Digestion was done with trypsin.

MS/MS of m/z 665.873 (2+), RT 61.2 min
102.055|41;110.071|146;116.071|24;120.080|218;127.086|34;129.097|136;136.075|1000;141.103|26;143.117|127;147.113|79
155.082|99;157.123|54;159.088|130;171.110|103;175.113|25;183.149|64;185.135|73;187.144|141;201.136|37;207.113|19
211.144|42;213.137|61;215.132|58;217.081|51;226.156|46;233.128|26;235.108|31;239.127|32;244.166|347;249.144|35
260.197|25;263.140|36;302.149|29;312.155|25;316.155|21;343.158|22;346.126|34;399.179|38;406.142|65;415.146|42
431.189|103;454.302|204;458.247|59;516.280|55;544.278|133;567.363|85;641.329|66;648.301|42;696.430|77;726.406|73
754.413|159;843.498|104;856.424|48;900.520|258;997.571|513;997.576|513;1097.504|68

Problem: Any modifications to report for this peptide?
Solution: Nope.

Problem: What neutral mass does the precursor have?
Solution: Multiplying (m/z − 1.00728) by 2 gives a neutral mass of 1329.731 Da.

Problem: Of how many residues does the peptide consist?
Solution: 12 residues in total.

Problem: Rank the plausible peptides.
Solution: GLYPGFELPLPK (confident, 99%)

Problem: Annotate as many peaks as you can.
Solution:
136.08,immonium Y
997.57,y9
244.17,y2
900.52,y8
120.08,immonium F
454.30,y4
544.28,internal PGFEL
143.12,a2
843.50,y7
155.08,internal PG
147.11,y1
696.43,y6
641.33,internal PGFELP
183.15,internal LP-CO
226.16,y2-H2O
211.14,internal LP
102.06,immonium E
127.09,internal PG-CO
302.15,internal PGF

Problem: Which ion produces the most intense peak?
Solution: Assignment for m/z 136.075: immonium Y, i.e. the immonium ion of tyrosine.

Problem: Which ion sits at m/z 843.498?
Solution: The peak at m/z 843.498 belongs to y7, i.e. the last 7 residues (FELPLPK), charge 1+.